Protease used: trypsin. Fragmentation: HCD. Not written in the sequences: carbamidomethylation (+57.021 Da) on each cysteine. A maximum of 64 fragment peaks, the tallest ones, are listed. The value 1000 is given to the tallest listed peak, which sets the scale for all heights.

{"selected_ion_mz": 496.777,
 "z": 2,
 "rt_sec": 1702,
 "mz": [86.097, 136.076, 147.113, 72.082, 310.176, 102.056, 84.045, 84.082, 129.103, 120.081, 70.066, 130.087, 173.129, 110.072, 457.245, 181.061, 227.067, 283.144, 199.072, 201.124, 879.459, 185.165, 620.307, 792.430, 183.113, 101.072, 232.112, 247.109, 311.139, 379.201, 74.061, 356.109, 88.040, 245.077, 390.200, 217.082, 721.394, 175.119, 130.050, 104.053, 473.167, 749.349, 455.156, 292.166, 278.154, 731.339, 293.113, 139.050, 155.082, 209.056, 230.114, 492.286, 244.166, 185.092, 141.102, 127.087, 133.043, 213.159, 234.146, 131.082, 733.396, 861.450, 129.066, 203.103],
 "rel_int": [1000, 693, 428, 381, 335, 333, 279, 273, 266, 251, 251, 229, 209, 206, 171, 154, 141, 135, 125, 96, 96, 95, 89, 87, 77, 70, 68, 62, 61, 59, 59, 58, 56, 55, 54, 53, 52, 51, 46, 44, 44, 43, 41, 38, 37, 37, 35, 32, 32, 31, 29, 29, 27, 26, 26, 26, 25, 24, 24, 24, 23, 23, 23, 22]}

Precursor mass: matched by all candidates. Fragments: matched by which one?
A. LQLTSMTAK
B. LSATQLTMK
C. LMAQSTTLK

(B)

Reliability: high, 99%
Peak labels: 74.061 T immonium, 84.045 Q-NH3 immonium, 84.082 K-NH3 immonium, 86.097 L/I immonium, 101.072 Q immonium, 104.053 M immonium, 129.103 y1-H2O, 130.087 y1-NH3, 147.113 y1, 173.129 a2, 183.113 b2-H2O, 201.124 b2, 244.166 a3, 278.154 y2, 379.201 y3, 492.286 y4, 721.394 y6, 792.430 y7, 861.450 y8-H2O, 879.459 y8